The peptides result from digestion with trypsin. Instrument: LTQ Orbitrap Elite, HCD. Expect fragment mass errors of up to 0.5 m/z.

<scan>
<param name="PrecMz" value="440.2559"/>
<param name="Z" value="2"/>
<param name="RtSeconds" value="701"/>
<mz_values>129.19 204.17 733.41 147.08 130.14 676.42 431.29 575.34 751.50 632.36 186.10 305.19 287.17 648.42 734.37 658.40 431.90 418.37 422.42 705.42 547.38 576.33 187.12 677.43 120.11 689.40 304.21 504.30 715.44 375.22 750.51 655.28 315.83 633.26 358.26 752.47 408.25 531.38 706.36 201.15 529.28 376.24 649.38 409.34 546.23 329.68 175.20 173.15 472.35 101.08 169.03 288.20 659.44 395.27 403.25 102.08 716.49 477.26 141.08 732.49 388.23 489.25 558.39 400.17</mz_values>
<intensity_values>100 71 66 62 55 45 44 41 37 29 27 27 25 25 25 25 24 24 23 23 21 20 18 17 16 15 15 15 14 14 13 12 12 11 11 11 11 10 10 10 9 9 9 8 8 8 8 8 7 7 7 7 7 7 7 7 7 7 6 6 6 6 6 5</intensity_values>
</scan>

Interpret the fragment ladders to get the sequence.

Taking the precursor at m/z 440.2559 with its charge of 2+, we get a neutral mass of 878.497 Da.

For the y series, read from the C-terminus and start from water plus a proton (19.018):
y1 147.08: +128.06 = K/Q
y2 204.17: +57.09 = G
y3 305.19: +101.02 = T
y4 376.24: +71.05 = A
y5 477.26: +101.02 = T
y6 576.33: +99.07 = V
y7 732.49: +156.16 = R
Remainder from the last y ion to MH+: 147.01 = F

From a start of one proton (1.007), the b ions read from the N-terminal end:
b2 304.21: +303.20 = a gap, perhaps F + R, or M(+15.99) + R
b3 403.25: +99.04 = V
b4 504.30: +101.05 = T
b5 575.34: +71.04 = A
b6 676.42: +101.08 = T
b7 733.41: +56.99 = G
Going from the last b ion to the whole peptide (MH+ minus water): 128.08 = K/Q

Peptide matched to the spectrum: FRVTATGK, computed mass 878.497 Da. The ladders do not distinguish K from Q.

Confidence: confident, 99%
Annotation: {"y1-H2O": 129.19, "y1": 147.08, "y2-H2O": 186.10, "y2": 204.17, "b2-NH3 or y3-H2O": 287.17, "b2": 304.21, "y3": 305.19, "a3": 375.22, "y4": 376.24, "b3": 403.25, "prec-H2O++": 431.29, "y5": 477.26, "b4": 504.30, "a5": 547.38, "b5": 575.34, "y6": 576.33, "a6": 648.42, "b6-H2O": 658.40, "b6": 676.42, "b6 M+1": 677.43, "a7": 705.42, "b7-H2O or y7-NH3": 715.44, "y7": 732.49, "b7": 733.41, "b7 M+1": 734.37}